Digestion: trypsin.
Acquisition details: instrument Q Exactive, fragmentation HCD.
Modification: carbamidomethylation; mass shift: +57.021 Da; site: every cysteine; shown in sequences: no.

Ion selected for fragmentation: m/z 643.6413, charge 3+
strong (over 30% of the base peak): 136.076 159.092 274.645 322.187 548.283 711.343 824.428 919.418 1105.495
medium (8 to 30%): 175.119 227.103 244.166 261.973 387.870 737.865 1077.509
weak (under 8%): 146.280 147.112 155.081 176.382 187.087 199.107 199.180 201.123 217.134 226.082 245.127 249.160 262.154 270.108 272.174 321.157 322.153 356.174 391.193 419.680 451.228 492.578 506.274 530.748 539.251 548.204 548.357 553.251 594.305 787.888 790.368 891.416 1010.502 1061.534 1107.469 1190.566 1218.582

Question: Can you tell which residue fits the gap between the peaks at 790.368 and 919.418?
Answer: Spacing 129.050 -> glutamate (E), residue mass 129.043.

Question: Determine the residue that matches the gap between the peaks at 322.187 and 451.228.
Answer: The peaks are 129.041 apart, matching glutamate (E) with residue mass 129.043.

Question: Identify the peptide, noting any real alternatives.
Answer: VEREFEEWIYPEFR (99%)

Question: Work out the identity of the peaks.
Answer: 548.283 -> y4 | 711.343 -> y5 | 159.092 -> Imm-W | 322.187 -> y2 | 919.418 -> b7 | 136.076 -> Imm-Y | 1105.495 -> b8 | 274.645 -> y4^2+ | 824.428 -> y6 | 175.119 -> y1 | 227.103 -> int(PE) | 1218.582 -> b9 | 451.228 -> y3 | 891.416 -> a7 | 790.368 -> b6 | 199.107 -> int(PE-CO) | 1010.502 -> y7 | 553.251 -> b8^2+ | 356.174 -> y5^2+ | 201.123 -> a2